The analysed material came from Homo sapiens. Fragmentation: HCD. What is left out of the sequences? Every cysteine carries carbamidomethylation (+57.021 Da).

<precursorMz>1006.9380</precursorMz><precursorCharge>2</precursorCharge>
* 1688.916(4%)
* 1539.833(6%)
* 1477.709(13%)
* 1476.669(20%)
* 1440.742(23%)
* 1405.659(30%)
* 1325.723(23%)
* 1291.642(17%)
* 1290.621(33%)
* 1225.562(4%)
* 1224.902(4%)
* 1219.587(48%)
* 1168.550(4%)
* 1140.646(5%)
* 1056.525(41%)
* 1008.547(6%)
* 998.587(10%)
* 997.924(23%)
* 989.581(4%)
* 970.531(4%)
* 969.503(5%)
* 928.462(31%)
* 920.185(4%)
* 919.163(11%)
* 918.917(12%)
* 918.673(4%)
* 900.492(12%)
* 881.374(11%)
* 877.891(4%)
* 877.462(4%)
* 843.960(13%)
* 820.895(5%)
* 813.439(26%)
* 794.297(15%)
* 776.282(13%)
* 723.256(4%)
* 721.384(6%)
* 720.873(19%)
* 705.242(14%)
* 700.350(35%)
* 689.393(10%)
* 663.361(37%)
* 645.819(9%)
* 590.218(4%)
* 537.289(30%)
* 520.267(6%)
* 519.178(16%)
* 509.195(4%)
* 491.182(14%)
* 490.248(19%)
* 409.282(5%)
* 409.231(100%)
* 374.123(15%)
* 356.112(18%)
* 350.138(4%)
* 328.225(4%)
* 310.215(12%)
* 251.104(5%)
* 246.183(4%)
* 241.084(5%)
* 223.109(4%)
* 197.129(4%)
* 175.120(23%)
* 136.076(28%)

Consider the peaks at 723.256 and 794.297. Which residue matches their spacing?
Measured gap 71.041 versus residue mass 71.037: a match to alanine (A).

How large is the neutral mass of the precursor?
That works out to 2011.861 Da: (m/z − 1.00728) × 2.

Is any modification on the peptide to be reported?
None to report.

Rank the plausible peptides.
EEDYADAYQDLYQPHR - 99%

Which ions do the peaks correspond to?
175.120 → y1
409.231 → y3
537.289 → y4
700.350 → y5
813.439 → y6
928.462 → y7
1056.525 → y8
1219.587 → y9
1290.621 → y10
645.819 → y10^2
1405.659 → y11
1476.669 → y12
877.891 → y14^2
374.123 → b3
723.256 → b6
794.297 → b7
520.267 → y4-NH3
241.084 → b2-H2O
356.112 → b3-H2O
519.178 → b4-H2O
590.218 → b5-H2O
705.242 → b6-H2O
776.282 → b7-H2O
997.924 → prec-H2O^2
350.138 → int. DYA
136.076 → imm Y